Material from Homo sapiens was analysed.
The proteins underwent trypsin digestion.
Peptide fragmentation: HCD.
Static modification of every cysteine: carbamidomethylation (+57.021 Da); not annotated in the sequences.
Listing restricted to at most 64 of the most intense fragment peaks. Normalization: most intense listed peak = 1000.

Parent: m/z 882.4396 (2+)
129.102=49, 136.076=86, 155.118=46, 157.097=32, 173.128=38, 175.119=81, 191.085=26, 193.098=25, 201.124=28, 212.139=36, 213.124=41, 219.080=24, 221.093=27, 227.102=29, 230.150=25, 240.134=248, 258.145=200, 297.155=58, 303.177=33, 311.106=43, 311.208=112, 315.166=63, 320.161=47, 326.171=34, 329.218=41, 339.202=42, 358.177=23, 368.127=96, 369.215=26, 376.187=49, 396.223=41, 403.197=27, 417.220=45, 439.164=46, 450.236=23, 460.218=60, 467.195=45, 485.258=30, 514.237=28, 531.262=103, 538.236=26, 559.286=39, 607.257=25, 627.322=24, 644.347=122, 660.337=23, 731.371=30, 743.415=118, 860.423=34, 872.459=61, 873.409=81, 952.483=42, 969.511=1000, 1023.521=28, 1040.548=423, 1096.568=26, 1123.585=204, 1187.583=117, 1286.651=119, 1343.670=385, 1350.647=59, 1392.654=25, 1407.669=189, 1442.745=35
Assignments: 175.119 = y1; 303.177 = y2; 417.220 = y3; 531.262 = y4; 644.347 = y5; 743.415 = y6; 872.459 = y7; 969.511 = y8; 485.258 = y8++; 1040.548 = y9; 1187.583 = y10; 1350.647 = y11; 1407.669 = y12; 157.097 = b2; 258.145 = b3; 514.237 = y4-NH3; 627.322 = y5-NH3; 952.483 = y8-NH3; 1023.521 = y9-NH3; 1123.585 = y10-CH4SO; 1286.651 = y11-CH4SO; 1343.670 = y12-CH4SO; 1442.745 = y13-CH4SO; 240.134 = b3-H2O; 339.202 = b4-H2O; 396.223 = b5-H2O; 559.286 = b6-H2O; 660.337 = b7-CH4SO; 731.371 = b8-CH4SO; 129.102 = a2; 230.150 = a3; 173.128 = internal TV-CO; 191.085 = internal M[+15.9949]A-CO; 193.098 = internal GY-CO; 201.124 = internal TV; 219.080 = internal M[+15.9949]A; 221.093 = internal GY; 227.102 = internal PE; 311.106 = internal YM[+15.9949]; 315.166 = internal GTVG; 320.161 = internal VGY; 326.171 = internal PEV; 368.127 = internal GYM[+15.9949]; 439.164 = internal GYM[+15.9949]A; 467.195 = internal VGYM[+15.9949]; 136.076 = immonium Y
Putative peptide: VGTVGYM[+15.9949]APEVLNNQR
Estimated confidence: very strong, 99%
Modified residues: oxidation on M7
Chemical formula: C75H122N22O25S
Theoretical neutral mass: 1762.8672 Da
Precursor mass error: -1.5 ppm
Bonds covered: 14 of 15
Protein: G protein-coupled receptor kinase 5 (GRK5, P34947)
Protein positions: 346-361
Taxon: Homo sapiens
Measured neutral mass: 1762.865 Da